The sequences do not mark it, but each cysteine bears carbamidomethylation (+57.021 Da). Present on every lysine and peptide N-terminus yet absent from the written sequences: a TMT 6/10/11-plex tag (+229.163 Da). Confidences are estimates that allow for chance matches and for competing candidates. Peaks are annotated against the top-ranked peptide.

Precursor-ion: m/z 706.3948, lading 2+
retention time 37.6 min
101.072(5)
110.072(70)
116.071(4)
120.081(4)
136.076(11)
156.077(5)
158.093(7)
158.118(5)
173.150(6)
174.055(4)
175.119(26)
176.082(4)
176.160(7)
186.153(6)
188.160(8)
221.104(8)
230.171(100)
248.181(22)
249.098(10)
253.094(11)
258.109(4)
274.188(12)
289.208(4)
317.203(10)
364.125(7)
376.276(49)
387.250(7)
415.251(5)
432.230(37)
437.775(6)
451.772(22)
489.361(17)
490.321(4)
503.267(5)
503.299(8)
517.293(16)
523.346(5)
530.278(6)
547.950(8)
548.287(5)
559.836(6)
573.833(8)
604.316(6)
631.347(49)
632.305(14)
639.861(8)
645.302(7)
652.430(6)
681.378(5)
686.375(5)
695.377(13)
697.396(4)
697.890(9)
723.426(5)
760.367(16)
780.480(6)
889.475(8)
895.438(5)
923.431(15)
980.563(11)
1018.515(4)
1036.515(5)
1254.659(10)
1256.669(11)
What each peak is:
101.07  imm. Q
136.08  imm. Y
230.17  cleaved tag
289.21  a1
317.20  b1
376.28  y1
432.23  b2
489.36  y2
503.27  b3
604.32  a4
632.31  b4
652.43  y3
697.40  precursor-H2O++
760.37  b5
780.48  y4
895.44  a6
923.43  b6
980.56  y6
1036.52  b7
Potential peptides: {"SDAEQYLK": "99%"}
Mods: only the fixed ones | Calculated mass: 1410.7760 Da | Error: -0.7 ppm | Intensity explained: 41% | Protein's organism: Mus musculus | Precursor neutral mass: 1410.775 Da

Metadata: The specimen is from Mus musculus. Recorded for this sample: strain: C57BL/6 background; material: tibialis anterior muscle; health: mixed: healthy and Duchenne muscular dystrophy models; time: 16 weeks of age; multiplexed genotypes: wild type, mdx, mdx52 (3 mice each); fraction: IEF fraction 36. Digestion of the proteins employed trypsin. Acquired on Q Exactive with HCD.